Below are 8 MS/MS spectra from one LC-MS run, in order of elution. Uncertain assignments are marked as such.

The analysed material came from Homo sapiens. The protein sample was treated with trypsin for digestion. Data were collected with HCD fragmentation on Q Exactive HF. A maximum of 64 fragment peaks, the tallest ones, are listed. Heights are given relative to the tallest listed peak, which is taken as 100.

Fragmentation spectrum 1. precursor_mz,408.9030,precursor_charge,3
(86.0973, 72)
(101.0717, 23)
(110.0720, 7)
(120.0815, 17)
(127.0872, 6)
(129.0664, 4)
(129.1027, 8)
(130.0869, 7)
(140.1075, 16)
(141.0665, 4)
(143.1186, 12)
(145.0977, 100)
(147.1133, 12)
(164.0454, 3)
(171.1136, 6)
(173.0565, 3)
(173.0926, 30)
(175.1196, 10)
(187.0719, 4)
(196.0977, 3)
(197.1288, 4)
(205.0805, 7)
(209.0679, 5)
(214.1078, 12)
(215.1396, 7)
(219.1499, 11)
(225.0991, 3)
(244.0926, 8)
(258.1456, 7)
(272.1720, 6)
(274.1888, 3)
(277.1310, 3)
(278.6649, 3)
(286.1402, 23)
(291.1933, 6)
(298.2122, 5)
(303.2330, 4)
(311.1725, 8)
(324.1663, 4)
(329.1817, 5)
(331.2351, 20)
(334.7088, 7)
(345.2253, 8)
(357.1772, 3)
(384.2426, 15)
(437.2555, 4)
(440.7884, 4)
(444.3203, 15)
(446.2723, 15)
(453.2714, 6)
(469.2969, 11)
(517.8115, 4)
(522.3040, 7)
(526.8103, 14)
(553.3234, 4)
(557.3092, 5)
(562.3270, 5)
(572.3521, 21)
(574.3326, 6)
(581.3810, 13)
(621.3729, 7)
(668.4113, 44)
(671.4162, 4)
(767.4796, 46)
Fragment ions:
86.0973  imm. L/I
110.0720  imm. H
129.1027  y(1)-H2O
130.0869  y(1)-NH3
143.1186  int GI-CO
145.0977  a(2)
147.1133  y(1)
171.1136  int GI
173.0565  int DG
173.0926  b(2)
187.0719  int AD
225.0991  int SH
244.0926  int ADG
286.1402  int DGI
291.1933  y(4)²⁺
298.2122  int LK[Propionyl]
324.1663  int VSH
331.2351  y(2)
334.7088  y(5)²⁺
357.1772  int ADGI
384.2426  y(6)²⁺
437.2555  int IVSH
440.7884  y(7)²⁺
444.3203  y(3)
469.2969  y(8)²⁺
522.3040  int SHLK[Propionyl]
526.8103  y(9)²⁺
553.3234  y(10)-H2O²⁺
562.3270  y(10)²⁺
581.3810  y(4)
668.4113  y(5)
767.4796  y(6)
Putative peptide: TADGIVSHLK[Propionyl]K (prob. 90%)

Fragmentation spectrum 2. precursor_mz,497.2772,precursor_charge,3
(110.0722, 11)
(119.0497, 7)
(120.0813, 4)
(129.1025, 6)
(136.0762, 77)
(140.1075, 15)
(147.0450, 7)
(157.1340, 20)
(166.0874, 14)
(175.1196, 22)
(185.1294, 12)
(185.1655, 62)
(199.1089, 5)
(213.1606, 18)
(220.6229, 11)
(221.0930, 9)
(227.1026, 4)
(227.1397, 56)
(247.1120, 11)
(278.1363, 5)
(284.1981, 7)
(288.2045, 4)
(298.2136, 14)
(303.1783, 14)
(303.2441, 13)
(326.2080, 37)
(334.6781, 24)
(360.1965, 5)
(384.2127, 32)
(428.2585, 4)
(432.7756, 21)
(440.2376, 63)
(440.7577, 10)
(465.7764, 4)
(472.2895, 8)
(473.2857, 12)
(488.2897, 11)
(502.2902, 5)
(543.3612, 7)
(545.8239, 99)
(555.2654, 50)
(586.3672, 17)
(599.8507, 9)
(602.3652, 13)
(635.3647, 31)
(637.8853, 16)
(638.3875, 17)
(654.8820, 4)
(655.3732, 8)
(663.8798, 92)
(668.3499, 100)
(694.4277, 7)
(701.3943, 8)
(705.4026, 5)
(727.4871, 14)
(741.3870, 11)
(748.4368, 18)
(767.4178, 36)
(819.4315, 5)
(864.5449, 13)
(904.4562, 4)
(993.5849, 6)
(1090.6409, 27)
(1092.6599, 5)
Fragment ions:
136.0762  imm. Y
175.1196  y(1)
221.0930  b(2)
473.2857  y(3)
586.3672  y(4)
599.8507  y(9)²⁺
635.3647  y(10)²⁺
655.3732  y(11)-NH3²⁺
663.8798  y(11)²⁺
701.3943  y(5)
904.4562  b(8)
Putative peptide: YGAIRDIDLK[Propionyl]NR (prob. 85%)

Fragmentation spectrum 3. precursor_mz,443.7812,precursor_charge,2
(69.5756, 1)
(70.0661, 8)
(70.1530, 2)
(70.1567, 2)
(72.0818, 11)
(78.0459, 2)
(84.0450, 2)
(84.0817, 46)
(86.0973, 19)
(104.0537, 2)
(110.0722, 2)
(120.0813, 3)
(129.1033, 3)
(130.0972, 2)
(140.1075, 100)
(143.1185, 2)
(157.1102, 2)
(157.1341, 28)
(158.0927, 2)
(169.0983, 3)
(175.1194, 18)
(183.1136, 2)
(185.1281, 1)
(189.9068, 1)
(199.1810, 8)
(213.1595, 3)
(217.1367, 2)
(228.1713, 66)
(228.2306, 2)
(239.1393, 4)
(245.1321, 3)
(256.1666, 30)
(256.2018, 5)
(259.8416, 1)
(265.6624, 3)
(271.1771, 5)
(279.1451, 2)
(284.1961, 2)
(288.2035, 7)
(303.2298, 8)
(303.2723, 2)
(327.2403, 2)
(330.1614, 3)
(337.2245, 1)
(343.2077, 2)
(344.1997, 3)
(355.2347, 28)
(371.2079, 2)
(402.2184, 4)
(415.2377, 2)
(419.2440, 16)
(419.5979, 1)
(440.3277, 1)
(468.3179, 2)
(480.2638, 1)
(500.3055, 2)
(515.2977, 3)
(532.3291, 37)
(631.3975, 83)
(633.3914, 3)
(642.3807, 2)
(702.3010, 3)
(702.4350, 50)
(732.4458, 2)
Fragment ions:
72.0818  imm. V
86.0973  imm. L/I
104.0537  imm. M
157.1102  y(1)-H2O
157.1341  a(1)
158.0927  y(1)-NH3
175.1194  y(1)
213.1595  int VL
217.1367  int LM-CO
228.1713  a(2)
239.1393  b(2)-NH3
245.1321  int LM
256.1666  b(2)
271.1771  y(2)-NH3
284.1961  int AVL
288.2035  y(2)
327.2403  a(3)
337.2245  b(3)-H2O
343.2077  y(6)-NH3²⁺
344.1997  int VLM
355.2347  b(3)
402.2184  y(3)-NH3
415.2377  int AVLM
419.2440  y(3)
440.3277  a(4)
468.3179  b(4)
515.2977  y(4)-NH3
532.3291  y(4)
631.3975  y(5)
702.4350  y(6)
Putative peptide: K[Propionyl]AVLMIR (prob. 80%) or [Propionyl]-KAVLMIR (prob. 10%)

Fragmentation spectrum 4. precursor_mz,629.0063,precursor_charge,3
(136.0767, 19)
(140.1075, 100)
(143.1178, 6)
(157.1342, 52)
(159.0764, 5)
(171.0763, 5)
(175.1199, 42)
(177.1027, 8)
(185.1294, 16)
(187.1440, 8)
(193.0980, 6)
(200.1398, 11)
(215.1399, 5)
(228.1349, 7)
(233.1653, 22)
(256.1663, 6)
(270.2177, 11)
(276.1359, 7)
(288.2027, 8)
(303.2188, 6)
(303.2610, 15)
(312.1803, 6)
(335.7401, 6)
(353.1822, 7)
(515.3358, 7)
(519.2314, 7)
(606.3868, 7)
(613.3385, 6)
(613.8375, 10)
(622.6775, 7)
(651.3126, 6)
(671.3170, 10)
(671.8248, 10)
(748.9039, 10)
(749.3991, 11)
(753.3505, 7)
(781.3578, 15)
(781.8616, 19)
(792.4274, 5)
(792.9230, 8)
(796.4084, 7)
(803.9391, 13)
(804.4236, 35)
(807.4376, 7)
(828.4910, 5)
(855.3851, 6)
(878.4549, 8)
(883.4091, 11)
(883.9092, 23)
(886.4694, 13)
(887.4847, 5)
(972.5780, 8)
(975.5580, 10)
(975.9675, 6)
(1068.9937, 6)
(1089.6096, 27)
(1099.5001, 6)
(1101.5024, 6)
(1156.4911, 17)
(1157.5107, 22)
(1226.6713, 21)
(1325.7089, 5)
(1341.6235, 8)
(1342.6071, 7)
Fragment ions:
175.1199  y(1)
233.1653  a(2)
288.2027  y(2)
515.3358  y(4)
613.8375  y(9)²⁺
748.9039  y(12)²⁺
749.3991  y(12)²⁺ iso1
796.4084  b(7)
803.9391  y(13)-H2O²⁺
804.4236  y(13)-NH3²⁺
828.4910  y(6)
886.4694  y(14)²⁺
975.5580  y(7)
1089.6096  y(8)
1226.6713  y(9)
1325.7089  y(10)
Putative peptide: IFQGNVHNFEK[Propionyl]NLLR (prob. 85%)

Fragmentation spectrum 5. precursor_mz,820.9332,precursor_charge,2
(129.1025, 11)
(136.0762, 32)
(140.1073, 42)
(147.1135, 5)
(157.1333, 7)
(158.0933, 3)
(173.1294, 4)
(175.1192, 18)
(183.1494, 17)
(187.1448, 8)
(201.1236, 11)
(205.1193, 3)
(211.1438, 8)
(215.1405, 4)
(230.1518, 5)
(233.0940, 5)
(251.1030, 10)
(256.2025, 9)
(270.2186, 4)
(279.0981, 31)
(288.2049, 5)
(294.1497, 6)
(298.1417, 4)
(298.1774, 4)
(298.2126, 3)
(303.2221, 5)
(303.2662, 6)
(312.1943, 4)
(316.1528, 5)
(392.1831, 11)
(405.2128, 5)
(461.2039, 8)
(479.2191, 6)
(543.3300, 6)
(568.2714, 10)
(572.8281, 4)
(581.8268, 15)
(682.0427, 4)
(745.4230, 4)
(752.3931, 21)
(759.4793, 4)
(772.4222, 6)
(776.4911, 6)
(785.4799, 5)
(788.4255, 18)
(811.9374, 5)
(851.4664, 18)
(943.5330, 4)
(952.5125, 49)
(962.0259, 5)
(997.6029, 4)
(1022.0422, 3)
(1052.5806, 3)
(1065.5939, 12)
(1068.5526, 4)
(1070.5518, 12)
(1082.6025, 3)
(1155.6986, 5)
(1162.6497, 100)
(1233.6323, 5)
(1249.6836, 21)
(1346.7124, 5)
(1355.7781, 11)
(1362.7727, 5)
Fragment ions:
136.0762  imm. Y
158.0933  y(1)-NH3
173.1294  int LS-CO
175.1192  y(1)
183.1494  int PI-CO
187.1448  int IT-CO
201.1236  int LS
211.1438  int PI
215.1405  int IT
251.1030  a(2)
279.0981  b(2)
298.1417  int DLS-H2O
298.1774  int LSP
312.1943  int PIT
316.1528  int DLS
392.1831  b(3)
405.2128  y(3)
461.2039  b(4)-H2O
479.2191  b(4)
568.2714  y(4)
572.8281  y(9)-H2O²⁺
581.8268  y(9)²⁺
752.3931  y(5)
811.9374  p-H2O²⁺
851.4664  y(6)
952.5125  y(7)
1065.5939  y(8)
1162.6497  y(9)
1249.6836  y(10)
1362.7727  y(11)
Putative peptide: YDLSPITVK[Propionyl]YTER (prob. 90%)

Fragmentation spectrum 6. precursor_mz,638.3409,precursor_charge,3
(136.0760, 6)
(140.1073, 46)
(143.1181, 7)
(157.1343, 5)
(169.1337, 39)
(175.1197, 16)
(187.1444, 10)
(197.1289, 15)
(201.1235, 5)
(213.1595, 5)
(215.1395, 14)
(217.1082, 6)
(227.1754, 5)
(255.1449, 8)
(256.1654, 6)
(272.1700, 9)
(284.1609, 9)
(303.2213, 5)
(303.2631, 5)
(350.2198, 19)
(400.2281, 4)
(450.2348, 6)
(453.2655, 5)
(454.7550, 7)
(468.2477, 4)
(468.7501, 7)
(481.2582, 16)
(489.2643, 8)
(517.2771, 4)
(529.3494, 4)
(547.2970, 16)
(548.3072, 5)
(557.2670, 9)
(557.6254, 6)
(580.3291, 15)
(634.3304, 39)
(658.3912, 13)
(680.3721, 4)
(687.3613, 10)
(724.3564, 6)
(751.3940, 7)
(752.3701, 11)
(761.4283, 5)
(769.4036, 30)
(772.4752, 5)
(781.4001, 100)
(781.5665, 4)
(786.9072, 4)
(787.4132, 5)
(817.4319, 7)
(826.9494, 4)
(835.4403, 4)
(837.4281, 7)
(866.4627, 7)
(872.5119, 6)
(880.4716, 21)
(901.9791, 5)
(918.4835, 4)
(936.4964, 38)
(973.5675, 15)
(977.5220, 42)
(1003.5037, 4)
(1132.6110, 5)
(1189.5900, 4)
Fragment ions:
169.1337  int PV-CO
175.1197  y(1)
197.1289  int PV
213.1595  b(2)
255.1449  y(2)-NH3
272.1700  y(2)
350.2198  b(3)
400.2281  y(3)
453.2655  a(4)
468.7501  b(8)²⁺
481.2582  b(4)
489.2643  y(8)²⁺
517.2771  b(9)²⁺
547.2970  y(4)
580.3291  b(5)
634.3304  y(5)
752.3701  b(7)
781.4001  y(6)
880.4716  y(7)
918.4835  b(8)-H2O
936.4964  b(8)
977.5220  y(8)
1132.6110  b(10)
Putative peptide: VLHMVGDK[Propionyl]PVFSFQPR (prob. 90%)

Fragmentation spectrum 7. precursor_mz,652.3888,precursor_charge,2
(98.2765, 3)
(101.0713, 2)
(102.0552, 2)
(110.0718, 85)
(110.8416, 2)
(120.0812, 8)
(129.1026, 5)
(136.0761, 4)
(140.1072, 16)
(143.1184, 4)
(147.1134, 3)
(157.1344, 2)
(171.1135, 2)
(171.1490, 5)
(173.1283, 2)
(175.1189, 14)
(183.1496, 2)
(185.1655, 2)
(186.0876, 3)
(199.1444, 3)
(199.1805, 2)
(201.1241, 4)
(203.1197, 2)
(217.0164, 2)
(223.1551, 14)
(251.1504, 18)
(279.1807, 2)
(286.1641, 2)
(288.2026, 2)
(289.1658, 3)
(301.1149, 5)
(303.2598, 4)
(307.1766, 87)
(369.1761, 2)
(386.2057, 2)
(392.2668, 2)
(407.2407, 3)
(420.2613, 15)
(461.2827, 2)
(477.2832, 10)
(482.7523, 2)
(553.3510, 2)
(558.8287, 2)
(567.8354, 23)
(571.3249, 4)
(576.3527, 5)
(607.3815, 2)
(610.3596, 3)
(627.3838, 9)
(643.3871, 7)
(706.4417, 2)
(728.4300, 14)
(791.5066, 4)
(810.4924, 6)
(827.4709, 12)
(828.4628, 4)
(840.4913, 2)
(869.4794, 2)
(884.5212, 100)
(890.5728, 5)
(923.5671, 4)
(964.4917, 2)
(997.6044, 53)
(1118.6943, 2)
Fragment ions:
129.1026  y(1)-H2O
136.0761  imm. Y
147.1134  y(1)
186.0876  b(2)
201.1241  y(2)-NH3
301.1149  b(3)
607.3815  y(5)
643.3871  p-H2O²⁺
791.5066  y(6)
890.5728  y(7)
1118.6943  y(9)
Putative peptide: ANDLVK[Propionyl]YLLAK (prob. 40%)

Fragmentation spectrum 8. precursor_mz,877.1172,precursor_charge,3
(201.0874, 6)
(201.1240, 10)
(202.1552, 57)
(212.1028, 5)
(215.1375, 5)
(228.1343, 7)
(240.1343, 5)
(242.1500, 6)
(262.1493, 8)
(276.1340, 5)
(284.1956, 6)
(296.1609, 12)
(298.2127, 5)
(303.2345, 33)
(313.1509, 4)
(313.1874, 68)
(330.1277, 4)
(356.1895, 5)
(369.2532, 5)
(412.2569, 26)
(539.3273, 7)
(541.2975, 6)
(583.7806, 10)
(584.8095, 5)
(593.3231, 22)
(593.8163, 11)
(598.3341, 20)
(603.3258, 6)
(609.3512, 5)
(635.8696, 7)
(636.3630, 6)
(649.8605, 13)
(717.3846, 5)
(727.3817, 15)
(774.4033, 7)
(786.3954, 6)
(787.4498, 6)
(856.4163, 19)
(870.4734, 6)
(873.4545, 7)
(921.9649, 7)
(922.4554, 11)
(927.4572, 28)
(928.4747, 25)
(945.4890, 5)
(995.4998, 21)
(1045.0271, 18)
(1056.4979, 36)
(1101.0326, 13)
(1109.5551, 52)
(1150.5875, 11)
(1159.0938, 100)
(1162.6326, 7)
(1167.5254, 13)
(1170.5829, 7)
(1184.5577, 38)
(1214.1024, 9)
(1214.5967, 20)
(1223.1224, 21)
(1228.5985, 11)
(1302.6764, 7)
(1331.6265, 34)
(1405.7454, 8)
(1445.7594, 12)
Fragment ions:
201.0874  int EA
228.1343  int QV
262.1493  b(4)-H2O²⁺
276.1340  int FQ
296.1609  b(2)-NH3
313.1874  b(2)
330.1277  int EAE
412.2569  b(3)
541.2975  b(4)
583.7806  y(9)-H2O²⁺
584.8095  b(9)-NH3²⁺
593.3231  b(9)²⁺
598.3341  y(4)
649.8605  b(10)²⁺
727.3817  y(5)
787.4498  b(6)
856.4163  y(6)
921.9649  y(14)²⁺
927.4572  y(7)
995.4998  y(15)²⁺
1045.0271  y(16)²⁺
1056.4979  y(8)
1101.0326  y(17)-NH3²⁺
1109.5551  y(17)²⁺
1150.5875  y(18)-NH3²⁺
1159.0938  y(18)²⁺
1167.5254  y(9)-NH3
1184.5577  y(9)
1214.1024  y(19)-H2O²⁺
1214.5967  y(19)-NH3²⁺
1223.1224  y(19)²⁺
1331.6265  y(10)
Putative peptide: K[Propionyl]QVEVFRQNLFQEAEEFLYR (prob. 90%)